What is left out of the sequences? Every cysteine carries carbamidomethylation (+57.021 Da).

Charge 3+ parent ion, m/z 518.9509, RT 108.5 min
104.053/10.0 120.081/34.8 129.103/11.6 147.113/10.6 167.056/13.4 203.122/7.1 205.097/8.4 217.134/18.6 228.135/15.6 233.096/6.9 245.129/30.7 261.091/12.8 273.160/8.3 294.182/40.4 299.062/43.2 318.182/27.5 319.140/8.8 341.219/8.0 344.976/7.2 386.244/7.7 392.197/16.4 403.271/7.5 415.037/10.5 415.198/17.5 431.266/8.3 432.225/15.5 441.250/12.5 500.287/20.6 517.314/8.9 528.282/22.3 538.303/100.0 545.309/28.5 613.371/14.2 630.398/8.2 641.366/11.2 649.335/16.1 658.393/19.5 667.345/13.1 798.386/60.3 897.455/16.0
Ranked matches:
1. FGLLNIVMEPFFK | near certain
Matched intensity: 77%
Bond coverage: 11 of 12
From protein: Dihydroxyacetone phosphate acyltransferase (GNPAT, O15228)
Protein's organism: Homo sapiens
Peak labels: y(1) = 147.113, y(2) = 294.182, y(3) = 441.250, y(4) = 538.303, y(5) = 667.345, y(6) = 798.386, y(7) = 897.455, b(2) = 205.097, b(3) = 318.182, b(4) = 431.266, b(5) = 545.309, b(6) = 658.393, y(1)-H2O = 129.103, y(5)-H2O = 649.335, b(5)-NH3 = 528.282, b(6)-NH3 = 641.366, a(4) = 403.271, a(5) = 517.314, a(6) = 630.398, internal PF-CO = 217.134, internal LN = 228.135, internal ME-CO = 233.096, internal PF = 245.129, internal ME = 261.091, internal LLN = 341.219, internal PFF = 392.197, imm(M) = 104.053, imm(F) = 120.081

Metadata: The sample was taken from Homo sapiens. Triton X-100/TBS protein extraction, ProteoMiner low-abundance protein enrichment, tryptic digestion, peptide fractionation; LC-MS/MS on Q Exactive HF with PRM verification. Sample conditions: material: bladder tissue; method: LC-MS/MS, Q Exactive HF. The digestion used trypsin. Spectra were acquired by HCD fragmentation.